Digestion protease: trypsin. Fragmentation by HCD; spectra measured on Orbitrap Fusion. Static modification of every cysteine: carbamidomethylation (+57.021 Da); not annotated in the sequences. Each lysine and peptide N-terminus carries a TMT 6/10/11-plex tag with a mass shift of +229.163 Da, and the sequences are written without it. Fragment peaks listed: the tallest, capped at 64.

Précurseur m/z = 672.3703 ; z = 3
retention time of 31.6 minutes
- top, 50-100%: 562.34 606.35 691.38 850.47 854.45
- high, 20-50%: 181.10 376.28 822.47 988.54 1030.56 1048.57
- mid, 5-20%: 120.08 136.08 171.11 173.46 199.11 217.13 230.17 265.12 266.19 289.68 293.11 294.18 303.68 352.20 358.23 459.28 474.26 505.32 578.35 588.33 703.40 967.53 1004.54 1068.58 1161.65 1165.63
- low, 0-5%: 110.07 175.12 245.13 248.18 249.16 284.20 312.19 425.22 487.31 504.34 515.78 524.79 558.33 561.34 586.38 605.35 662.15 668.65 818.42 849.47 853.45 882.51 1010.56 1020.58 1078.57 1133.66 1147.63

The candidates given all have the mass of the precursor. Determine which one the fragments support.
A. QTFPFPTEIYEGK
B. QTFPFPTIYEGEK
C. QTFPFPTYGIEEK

QTFPFPTIYEGEK (B). Matches (b and y ions) = 11 for A, 15 for B and 11 for C.

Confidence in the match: almost certain, 99%
Explained peaks: 120.08 is F immonium, 136.08 is Y immonium, 171.11 is int. PT-CO, 181.10 is int. PT-H2O, 199.11 is int. PT, 217.13 is int. FP-CO, 230.17 is whole tag, 245.13 is int. FP, 265.12 is int. YE-CO, 293.11 is int. YE, 294.18 is int. PTI-H2O, 312.19 is int. PTI, 358.23 is b1, 376.28 is y1, 459.28 is b2, 487.31 is y2-H2O, 505.32 is y2, 562.34 is y3, 578.35 is a3, 588.33 is b3-H2O, 606.35 is b3, 691.38 is y4, 703.40 is b4, 822.47 is a5, 850.47 is b5, 854.45 is y5, 967.53 is y6, 1020.58 is a7, 1030.56 is b7-H2O, 1048.57 is b7, 1068.58 is y7, 1133.66 is a8, 1147.63 is y8-H2O, 1161.65 is b8, 1165.63 is y8